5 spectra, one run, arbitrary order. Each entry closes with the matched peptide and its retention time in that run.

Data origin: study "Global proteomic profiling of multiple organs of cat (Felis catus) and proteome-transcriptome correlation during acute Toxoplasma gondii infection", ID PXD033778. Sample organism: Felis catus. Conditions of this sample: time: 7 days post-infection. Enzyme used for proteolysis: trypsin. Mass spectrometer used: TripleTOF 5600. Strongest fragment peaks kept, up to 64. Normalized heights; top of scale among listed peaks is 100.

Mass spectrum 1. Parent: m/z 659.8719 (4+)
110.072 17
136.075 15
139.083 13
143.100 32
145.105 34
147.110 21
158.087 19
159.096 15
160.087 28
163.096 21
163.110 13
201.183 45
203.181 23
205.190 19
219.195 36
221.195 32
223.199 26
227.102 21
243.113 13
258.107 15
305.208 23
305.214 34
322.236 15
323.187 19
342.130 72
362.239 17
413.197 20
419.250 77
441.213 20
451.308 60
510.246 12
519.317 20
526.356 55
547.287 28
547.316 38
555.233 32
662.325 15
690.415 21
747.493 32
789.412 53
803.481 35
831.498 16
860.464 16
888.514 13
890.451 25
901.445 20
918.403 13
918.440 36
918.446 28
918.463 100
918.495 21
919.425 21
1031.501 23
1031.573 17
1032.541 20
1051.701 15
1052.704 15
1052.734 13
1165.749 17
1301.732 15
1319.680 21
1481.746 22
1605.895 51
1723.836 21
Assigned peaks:
m/z 1051.701: y4
m/z 526.356: y4^2
m/z 1165.749: y5
m/z 690.415: y7^2
m/z 803.481: y9^2
m/z 419.250: b1
m/z 547.316: b2
m/z 789.412: b4
m/z 918.463: b5
m/z 901.445: b5-17
m/z 519.317: a2
m/z 342.130: int. PED
m/z 305.214: whole tag
m/z 1052.704: y4 M+1
Putative peptide: (itraq8)-NQNQELPEDVNPAK(itraq8)K(itraq8)
Estimated confidence: 0.99
RT (min): 22.6

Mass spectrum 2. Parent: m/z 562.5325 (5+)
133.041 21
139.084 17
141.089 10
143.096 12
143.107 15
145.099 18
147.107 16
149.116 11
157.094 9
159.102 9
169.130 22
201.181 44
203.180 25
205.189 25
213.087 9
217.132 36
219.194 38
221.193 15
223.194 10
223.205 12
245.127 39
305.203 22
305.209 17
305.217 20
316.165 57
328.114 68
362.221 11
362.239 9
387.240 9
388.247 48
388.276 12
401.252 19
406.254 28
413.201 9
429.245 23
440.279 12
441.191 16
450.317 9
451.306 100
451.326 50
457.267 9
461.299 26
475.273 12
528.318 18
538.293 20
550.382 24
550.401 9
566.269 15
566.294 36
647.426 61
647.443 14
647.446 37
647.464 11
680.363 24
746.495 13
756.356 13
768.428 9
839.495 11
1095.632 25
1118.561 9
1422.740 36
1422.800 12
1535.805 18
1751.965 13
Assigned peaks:
m/z 451.326: y1
m/z 550.382: y2
m/z 647.443: y3
m/z 746.495: y4
m/z 406.254: b1
m/z 566.294: b2
m/z 1095.632: b4
m/z 1422.740: b7
m/z 1535.805: b8
m/z 768.428: b8^2
m/z 538.293: a2
m/z 133.041: C(cam) immonium
m/z 305.209: whole tag
Putative peptide: (itraq8)-TC(cam)PK(itraq8)PDDLPFAIVVPVK(itraq8)
Estimated confidence: 0.99
RT (min): 43.0

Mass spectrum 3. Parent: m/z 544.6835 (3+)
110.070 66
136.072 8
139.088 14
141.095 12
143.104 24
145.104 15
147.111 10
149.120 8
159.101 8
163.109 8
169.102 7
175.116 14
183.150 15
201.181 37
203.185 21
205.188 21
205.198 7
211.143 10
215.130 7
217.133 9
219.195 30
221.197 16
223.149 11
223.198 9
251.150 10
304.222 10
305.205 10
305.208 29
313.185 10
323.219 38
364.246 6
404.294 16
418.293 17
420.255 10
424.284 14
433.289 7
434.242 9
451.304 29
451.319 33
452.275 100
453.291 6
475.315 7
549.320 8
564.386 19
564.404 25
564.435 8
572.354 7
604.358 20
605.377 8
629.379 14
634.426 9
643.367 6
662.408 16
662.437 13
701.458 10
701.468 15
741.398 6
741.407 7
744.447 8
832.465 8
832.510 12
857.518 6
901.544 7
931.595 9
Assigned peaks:
m/z 451.319: y1
m/z 564.404: y2
m/z 701.458: y3
m/z 452.275: b1
m/z 662.408: b3
m/z 832.510: b5
m/z 931.595: b6
m/z 424.284: a1
m/z 634.426: a3
m/z 110.070: H immonium
Putative peptide: (itraq8)-FPILGVHLK(itraq8)
Estimated confidence: 0.99
RT (min): 41.1

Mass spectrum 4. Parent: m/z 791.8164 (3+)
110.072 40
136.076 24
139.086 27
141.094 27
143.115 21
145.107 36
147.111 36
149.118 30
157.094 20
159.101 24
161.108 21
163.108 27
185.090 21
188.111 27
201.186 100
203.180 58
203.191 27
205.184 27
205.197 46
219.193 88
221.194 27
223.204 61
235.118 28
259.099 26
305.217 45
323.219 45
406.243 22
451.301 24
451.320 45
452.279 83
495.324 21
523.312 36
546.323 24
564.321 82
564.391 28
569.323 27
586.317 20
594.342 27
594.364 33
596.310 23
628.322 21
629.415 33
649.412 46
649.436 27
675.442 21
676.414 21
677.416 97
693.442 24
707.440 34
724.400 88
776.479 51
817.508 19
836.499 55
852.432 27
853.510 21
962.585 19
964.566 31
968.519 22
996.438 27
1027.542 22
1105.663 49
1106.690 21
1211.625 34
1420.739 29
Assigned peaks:
m/z 451.320: y1
m/z 564.391: y2
m/z 693.442: y3
m/z 1105.663: y7
m/z 452.279: b1
m/z 523.312: b2
m/z 594.364: b3
m/z 707.440: b4
m/z 675.442: y3-18
m/z 676.414: y3-17
m/z 495.324: a2
Putative peptide: (itraq8)-FAALEK(itraq8)PTTLELK(itraq8)
Estimated confidence: 0.99
RT (min): 39.4

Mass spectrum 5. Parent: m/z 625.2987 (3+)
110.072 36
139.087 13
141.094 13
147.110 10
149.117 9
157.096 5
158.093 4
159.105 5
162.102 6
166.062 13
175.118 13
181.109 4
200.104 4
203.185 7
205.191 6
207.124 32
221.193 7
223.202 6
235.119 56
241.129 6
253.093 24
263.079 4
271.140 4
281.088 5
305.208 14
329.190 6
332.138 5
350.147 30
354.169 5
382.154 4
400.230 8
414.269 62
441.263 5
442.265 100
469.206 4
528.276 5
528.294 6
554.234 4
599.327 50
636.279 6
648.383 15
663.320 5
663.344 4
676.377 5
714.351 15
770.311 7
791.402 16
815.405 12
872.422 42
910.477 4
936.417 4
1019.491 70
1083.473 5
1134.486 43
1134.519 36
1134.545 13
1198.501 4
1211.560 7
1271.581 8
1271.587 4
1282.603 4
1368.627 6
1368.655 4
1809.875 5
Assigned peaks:
m/z 175.118: y1
m/z 663.320: y6
m/z 936.417: y9
m/z 1083.473: y10
m/z 1198.501: y11
m/z 442.265: b1
m/z 676.377: b3
m/z 791.402: b4
m/z 1211.560: b8
m/z 1282.603: b9
m/z 158.093: y1-17
m/z 329.190: y3-64
m/z 714.351: y7-64
m/z 414.269: a1
m/z 648.383: a3
m/z 554.234: int. PHDFG
m/z 110.072: H immonium
m/z 305.208: whole tag
Putative peptide: (itraq8)-HPHDFGTDAQAAM(ox)R
Estimated confidence: 0.99
RT (min): 14.4